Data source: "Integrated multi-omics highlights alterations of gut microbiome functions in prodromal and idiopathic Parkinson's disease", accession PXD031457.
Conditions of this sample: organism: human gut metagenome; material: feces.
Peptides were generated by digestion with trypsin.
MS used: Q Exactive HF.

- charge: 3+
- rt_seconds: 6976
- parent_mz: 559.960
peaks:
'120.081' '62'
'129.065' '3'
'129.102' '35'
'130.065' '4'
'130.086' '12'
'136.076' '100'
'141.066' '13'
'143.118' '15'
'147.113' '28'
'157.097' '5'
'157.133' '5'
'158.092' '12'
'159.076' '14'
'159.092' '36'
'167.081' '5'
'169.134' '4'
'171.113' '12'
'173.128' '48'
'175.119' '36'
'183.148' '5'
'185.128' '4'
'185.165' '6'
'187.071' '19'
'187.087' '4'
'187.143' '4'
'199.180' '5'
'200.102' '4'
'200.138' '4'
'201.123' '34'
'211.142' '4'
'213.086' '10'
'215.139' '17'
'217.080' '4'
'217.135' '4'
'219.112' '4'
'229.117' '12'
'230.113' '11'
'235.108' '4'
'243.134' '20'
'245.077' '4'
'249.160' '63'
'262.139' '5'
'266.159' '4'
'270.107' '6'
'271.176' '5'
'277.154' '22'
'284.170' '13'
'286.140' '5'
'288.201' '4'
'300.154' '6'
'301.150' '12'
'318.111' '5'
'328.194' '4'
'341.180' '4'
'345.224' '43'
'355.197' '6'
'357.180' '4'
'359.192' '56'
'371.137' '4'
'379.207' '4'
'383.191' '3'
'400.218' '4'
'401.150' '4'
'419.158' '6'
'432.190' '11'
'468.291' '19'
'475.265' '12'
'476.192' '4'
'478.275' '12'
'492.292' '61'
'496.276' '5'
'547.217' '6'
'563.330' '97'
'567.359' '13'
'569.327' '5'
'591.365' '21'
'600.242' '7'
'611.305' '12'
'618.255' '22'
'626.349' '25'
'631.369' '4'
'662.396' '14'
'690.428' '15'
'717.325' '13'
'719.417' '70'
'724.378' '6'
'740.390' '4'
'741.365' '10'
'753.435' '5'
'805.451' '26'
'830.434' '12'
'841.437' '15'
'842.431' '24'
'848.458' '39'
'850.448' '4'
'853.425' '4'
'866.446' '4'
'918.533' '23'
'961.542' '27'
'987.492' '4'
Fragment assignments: Imm-F at 120.081, y(1)-NH3 at 158.092, a(2) at 159.076, y(1) at 175.119, b(2) at 187.071, y(2)-NH3 at 271.176, EGV internal at 286.140, y(2) at 288.201, LEG internal at 300.154, TQA internal at 301.150, b(3) at 318.111, y(3)-NH3 at 328.194, y(3) at 345.224, TQAV internal at 400.218, b(4)-H2O at 401.150, b(4) at 419.158, MTQA internal at 432.190, y(4)-NH3 at 475.265, y(4) at 492.292, b(5) at 547.217, y(5) at 563.330, b(6)-H2O at 600.242, b(6) at 618.255, y(6) at 662.396, b(7) at 717.325, y(7) at 719.417, y(8) at 848.458, y(9) at 961.542
Best hit: ADMTQAVLEGVAFGLR [very high]
Modifications: none | Chemical formula: C73H120N20O23S | Monoisotopic mass: 1676.8556 Da | Share of listed intensity explained: 39% | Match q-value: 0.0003 | Precursor neutral mass: 1676.858 Da | Stretches of unproven order: A1-D2